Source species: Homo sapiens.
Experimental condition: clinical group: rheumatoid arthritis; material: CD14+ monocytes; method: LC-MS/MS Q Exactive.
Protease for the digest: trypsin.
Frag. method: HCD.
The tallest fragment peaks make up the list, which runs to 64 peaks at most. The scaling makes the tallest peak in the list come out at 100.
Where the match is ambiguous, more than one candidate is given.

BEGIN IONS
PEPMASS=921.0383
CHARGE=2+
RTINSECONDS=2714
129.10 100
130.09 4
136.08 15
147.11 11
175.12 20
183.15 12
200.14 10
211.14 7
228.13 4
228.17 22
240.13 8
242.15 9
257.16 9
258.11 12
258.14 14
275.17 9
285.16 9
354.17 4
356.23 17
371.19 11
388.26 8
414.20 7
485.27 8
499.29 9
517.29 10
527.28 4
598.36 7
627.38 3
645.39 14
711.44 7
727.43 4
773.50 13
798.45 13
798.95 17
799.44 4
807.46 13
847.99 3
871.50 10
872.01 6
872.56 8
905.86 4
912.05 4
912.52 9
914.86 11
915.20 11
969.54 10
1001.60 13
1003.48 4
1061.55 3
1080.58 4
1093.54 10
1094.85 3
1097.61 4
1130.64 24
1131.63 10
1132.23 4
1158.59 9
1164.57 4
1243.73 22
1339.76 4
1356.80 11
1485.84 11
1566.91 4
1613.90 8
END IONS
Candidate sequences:
1. VKQELLEEVKKELQK 99%
Modified residues: none; Calculated monoisotopic mass: 1840.0670 Da; Intensity explained: 72%; Protein's organism: Homo sapiens; Precursor neutral mass: 1840.062 Da; Order not fixed by the main ion series: none
Interpreted peaks: 147.11 = y1 +K | 275.17 = y2 +Q | 388.26 = y3 +L | 517.29 = y4 +E | 645.39 = y5 +K | 773.50 = y6 +K | 872.56 = y7 +V | 1001.60 = y8 +E | 1130.64 = y9 +E | 1243.73 = y10 +L | 1356.80 = y11 +L | 1485.84 = y12 +E | 1613.90 = y13 +Q | 807.46 = y13(2+) | 871.50 = y14(2+) +K | 228.17 = b2 +VK | 356.23 = b3 +Q | 485.27 = b4 +E | 598.36 = b5 +L | 711.44 = b6 +L | 969.54 = b8 +EE | 1566.91 = b13 | 847.99 = b14(2+) +Q | 129.10 = y1-18 | 130.09 = y1-17 | 257.16 = y2-18 | 258.14 = y2-17 | 499.29 = y4-18 | 627.38 = y5-18 | 798.45 = y13-18(2+) | 798.95 = y13-17(2+) | 211.14 = b2-17 | 912.05 = prec-18(2+) | 912.52 = prec-17(2+) | 242.15 = int(LQ) | 258.11 = int(QE) | 371.19 = int(QEL)